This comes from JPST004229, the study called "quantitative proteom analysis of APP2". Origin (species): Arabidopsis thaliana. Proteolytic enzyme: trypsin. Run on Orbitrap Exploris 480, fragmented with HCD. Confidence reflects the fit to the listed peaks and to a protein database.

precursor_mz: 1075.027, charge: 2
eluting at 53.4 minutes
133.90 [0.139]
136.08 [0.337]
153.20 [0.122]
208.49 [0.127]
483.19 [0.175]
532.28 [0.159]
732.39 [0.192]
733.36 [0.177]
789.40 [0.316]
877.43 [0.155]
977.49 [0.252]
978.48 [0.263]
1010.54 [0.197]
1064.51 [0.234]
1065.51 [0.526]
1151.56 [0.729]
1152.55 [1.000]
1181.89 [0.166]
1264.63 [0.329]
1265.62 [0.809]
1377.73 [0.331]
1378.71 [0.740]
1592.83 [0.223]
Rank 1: EDKSM(+15.99)SITRSLLFDFTDK
Confidence in the match: 60%
Peak labels:
ion	m/z
b10 M+1	1152.55
b10	1151.56
b12	1377.73
b11	1264.63
b9	1064.51